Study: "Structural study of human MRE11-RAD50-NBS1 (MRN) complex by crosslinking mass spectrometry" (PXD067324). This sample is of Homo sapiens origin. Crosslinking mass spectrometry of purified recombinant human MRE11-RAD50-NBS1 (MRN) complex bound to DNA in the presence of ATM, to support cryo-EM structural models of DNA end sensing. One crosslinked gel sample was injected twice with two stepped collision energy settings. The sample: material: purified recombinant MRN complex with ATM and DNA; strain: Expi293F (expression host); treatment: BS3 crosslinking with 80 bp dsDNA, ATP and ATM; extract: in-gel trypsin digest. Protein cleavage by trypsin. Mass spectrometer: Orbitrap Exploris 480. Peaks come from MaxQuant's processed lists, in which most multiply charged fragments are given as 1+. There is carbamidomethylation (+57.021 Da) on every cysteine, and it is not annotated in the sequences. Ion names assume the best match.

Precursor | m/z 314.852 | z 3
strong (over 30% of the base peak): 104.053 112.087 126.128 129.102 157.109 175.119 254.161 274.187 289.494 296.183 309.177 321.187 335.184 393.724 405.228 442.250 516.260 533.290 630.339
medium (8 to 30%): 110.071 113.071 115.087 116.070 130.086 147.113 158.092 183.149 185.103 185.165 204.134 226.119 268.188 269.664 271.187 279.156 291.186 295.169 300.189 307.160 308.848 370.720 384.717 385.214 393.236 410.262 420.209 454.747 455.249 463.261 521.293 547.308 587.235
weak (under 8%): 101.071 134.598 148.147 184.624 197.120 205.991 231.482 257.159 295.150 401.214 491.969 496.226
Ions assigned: 101.071 -> imm Q; 104.053 -> imm M; 112.087 -> imm R-17; 157.109 -> b2(2+); 158.092 -> y1-17; 175.119 -> y1; 197.120 -> b3-17(2+); 226.119 -> int. PQ; 254.161 -> int. RP; 257.159 -> y2-17; 269.664 -> b4(2+); 274.187 -> y2; 296.183 -> b2-17; 307.160 -> y5-17(2+); 308.848 -> prec-18(3+); 309.177 -> prec-17(3+); 335.184 -> b5(2+); 384.717 -> b6(2+); 385.214 -> y6-17(2+); 393.236 -> b3-17; 393.724 -> y6(2+); 405.228 -> y3; 410.262 -> b3; 516.260 -> y4-17; 521.293 -> b4-17; 533.290 -> y4; 630.339 -> y5
Match: RRPQMVR
Confidence: 99%
Elemental formula: C38H71N17O9S; Monoisotopic mass: 941.5341 Da; Share of listed intensity explained: 58%; Bond coverage: 6 of 6; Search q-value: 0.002; Protein: Serine-protein kinase ATM (ATM, Q13315); Species: Homo sapiens